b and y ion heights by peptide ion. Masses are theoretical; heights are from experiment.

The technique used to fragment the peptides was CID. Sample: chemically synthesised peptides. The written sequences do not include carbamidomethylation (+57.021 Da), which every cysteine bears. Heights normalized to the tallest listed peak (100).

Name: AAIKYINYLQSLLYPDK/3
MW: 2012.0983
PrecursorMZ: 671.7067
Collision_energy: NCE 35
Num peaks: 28
262.14 2 y2
359.19 29 y3
469.26 13 b8++
482.26 5 y8++
522.26 91 y4
525.80 19 b9++
538.80 3 y9++
547.32 1 b5
589.83 13 b10++
620.33 3 y10++
633.35 21 b11++
635.34 47 y5
660.41 19 b6
689.89 27 b12++
746.43 100 b13++
748.42 12 y6
774.45 5 b7
815.43 3 y13++
827.96 51 b14++
835.46 21 y7
876.49 2 b15++
934.00 3 b16++
937.51 17 b8
963.51 19 y8
1050.60 6 b9
1076.60 1 y9
1178.66 2 b10
1265.69 1 b11

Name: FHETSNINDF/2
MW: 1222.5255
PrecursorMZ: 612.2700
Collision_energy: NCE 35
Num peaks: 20
281.11 18 y2
285.13 3 b2
395.16 24 y3
414.18 4 b3
415.20 4 b7++
472.22 4 b8++
508.24 7 y4
515.22 7 b4
529.73 100 b9++
538.74 3 y9++
602.26 9 b5
622.28 2 y5
709.32 4 y6
716.30 13 b6
810.36 2 y7
829.38 74 b7
939.41 1 y8
943.43 33 b8
1058.45 20 b9
1076.46 1 y9

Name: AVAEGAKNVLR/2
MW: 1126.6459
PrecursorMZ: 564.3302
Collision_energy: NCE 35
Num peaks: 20
171.11 4 b2
175.12 4 y1
242.15 4 b3
288.20 5 y2
371.19 6 b4
379.24 10 y7++
387.27 3 y3
443.76 11 y8++
479.28 100 y9++
499.25 5 b6
501.31 18 y4
528.81 13 y10++
629.41 14 y5
700.45 10 y6
741.39 1 b8
757.47 38 y7
840.46 2 b9
886.51 14 y8
953.54 4 b10
957.55 17 y9

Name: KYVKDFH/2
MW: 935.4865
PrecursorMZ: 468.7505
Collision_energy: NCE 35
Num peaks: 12
156.08 16 y1
292.17 5 b2
303.15 100 y2
391.23 20 b3
404.70 29 y6++
418.17 11 y3
519.33 7 b4
546.27 12 y4
634.36 53 b5
645.34 36 y5
781.42 11 b6
808.40 67 y6